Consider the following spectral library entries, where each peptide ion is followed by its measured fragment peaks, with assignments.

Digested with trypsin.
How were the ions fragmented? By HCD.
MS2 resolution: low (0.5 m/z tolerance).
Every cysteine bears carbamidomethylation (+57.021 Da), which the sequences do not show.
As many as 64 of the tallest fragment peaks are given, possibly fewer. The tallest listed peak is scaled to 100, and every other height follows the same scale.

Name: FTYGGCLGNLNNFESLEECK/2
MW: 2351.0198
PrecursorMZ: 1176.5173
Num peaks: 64
147.13 21 y(1)
171.13 29
173.16 30
176.10 36
178.05 35
183.09 22
210.09 41
221.13 24 a(2)
227.02 18
231.14 31 b(2)-H2O
235.09 20
237.15 27
244.13 24
247.04 24
249.19 21 b(2)
251.06 19
265.09 30
270.23 21
274.11 21
275.06 19
292.15 68
293.13 100
295.16 20
307.13 73 y(2)
310.18 25
312.14 19
334.16 20
367.08 20
391.17 18
418.21 55 y(3)-H2O
436.24 29 y(3)
458.20 19
478.23 26
543.18 24
565.27 61 y(4)
580.24 19
599.40 19
609.22 19
705.26 18
755.30 19
757.32 54
758.37 23
759.39 18
765.42 89 y(6)
766.48 21 y(6) isotope
842.41 31
843.51 27
844.36 23
870.40 18
894.45 18 y(7)
983.48 37
984.51 36
985.45 18
1041.47 41 y(8)
1042.54 25 y(8) isotope
1048.59 18
1099.46 25
1155.59 36 y(9)
1156.60 31 y(9) isotope
1269.64 20 y(10)
1315.56 24
1316.60 34
1553.81 33 y(13)
1554.78 26 y(13) isotope
Estimated confidence: 0.99

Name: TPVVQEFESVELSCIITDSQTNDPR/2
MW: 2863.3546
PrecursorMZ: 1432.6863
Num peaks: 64
168.01 3
169.12 4
171.13 6 a(2)
175.18 10 y(1)
176.11 2
186.07 2
195.09 2
197.05 6
198.08 2
199.07 8 b(2)
228.16 4
254.08 3
255.12 4 y(2)-NH3
258.14 3
272.21 100 y(2)
272.76 6
273.24 9
280.13 3 b(3)-H2O
296.25 6
298.20 15 b(3)
357.22 2
369.15 5
397.22 8 b(4)
398.23 2 b(4) isotope
409.23 3
414.26 4
424.37 3
508.31 3 b(5)-NH3
517.14 2
525.36 8 b(5)
526.26 3 b(5) isotope
553.35 5
565.36 2
574.32 2
602.27 2 y(5)
603.32 3
633.34 2
636.46 2 b(6)-H2O
654.38 6 b(6)
655.31 2 b(6) isotope
700.66 2
773.40 2 a(7)
783.52 4 b(7)-H2O
801.42 5 b(7)
802.52 5
817.50 12 y(7)
818.42 4 y(7) isotope
829.45 2
930.57 4 b(8)
932.55 3 y(8)
981.49 3
999.63 3 b(9)-H2O
1033.58 7 y(9)
1034.58 5 y(9) isotope
1099.63 3 b(10)-NH3
1146.51 4 y(10)
1146.85 3
1147.61 3
1419.84 3 y(12)
1506.85 7 y(13)
1507.82 3 y(13) isotope
1619.95 3 y(14)
1620.93 3 y(14) isotope
1748.93 4 y(15)
Estimated confidence: 0.99